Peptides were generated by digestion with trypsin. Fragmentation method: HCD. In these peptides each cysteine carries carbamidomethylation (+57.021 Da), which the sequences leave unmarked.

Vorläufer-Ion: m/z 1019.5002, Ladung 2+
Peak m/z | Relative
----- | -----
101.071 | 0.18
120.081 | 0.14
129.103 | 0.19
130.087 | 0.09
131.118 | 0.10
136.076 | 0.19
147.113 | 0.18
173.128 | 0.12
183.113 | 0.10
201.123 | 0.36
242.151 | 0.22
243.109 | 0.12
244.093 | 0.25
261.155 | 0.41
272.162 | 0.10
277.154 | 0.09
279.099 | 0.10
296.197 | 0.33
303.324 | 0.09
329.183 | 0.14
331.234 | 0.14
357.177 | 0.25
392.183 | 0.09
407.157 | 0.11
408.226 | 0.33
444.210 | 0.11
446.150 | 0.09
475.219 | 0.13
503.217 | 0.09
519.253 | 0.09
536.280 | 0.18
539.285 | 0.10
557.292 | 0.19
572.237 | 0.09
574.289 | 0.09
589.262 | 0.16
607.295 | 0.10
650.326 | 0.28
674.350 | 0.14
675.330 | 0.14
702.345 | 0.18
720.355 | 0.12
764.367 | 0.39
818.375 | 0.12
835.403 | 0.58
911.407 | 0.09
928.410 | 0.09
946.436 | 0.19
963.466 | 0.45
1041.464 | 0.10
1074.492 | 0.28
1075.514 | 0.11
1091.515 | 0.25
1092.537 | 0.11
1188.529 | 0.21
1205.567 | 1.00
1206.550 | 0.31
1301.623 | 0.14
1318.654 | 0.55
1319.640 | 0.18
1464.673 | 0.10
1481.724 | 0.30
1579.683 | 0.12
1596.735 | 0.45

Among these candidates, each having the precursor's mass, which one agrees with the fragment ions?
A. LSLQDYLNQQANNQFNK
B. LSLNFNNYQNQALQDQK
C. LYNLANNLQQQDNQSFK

LSLQDYLNQQANNQFNK, candidate A.

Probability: 99%
What each peak is:
m/z 147.113: y1
m/z 261.155: y2
m/z 408.226: y3
m/z 536.280: y4
m/z 650.326: y5
m/z 764.367: y6
m/z 835.403: y7
m/z 963.466: y8
m/z 1091.515: y9
m/z 1205.567: y10
m/z 1318.654: y11
m/z 1481.724: y12
m/z 1596.735: y13
m/z 201.123: b2
m/z 557.292: b5
m/z 720.355: b6
m/z 129.103: y1-H2O
m/z 130.087: y1-NH3
m/z 519.253: y4-NH3
m/z 818.375: y7-NH3
m/z 946.436: y8-NH3
m/z 1074.492: y9-NH3
m/z 1188.529: y10-NH3
m/z 1301.623: y11-NH3
m/z 1464.673: y12-NH3
m/z 183.113: b2-H2O
m/z 296.197: b3-H2O
m/z 539.285: b5-H2O
m/z 702.345: b6-H2O
m/z 173.128: a2
m/z 242.151: internal LQ
m/z 243.109: internal NQ
m/z 244.093: internal QD
m/z 277.154: internal YL
m/z 279.099: internal DY
m/z 329.183: internal SLQ
m/z 357.177: internal LQD
m/z 392.183: internal DYL
m/z 407.157: internal QDY
m/z 444.210: internal SLQD
m/z 101.071: Imm-Q
m/z 120.081: Imm-F
m/z 136.076: Imm-Y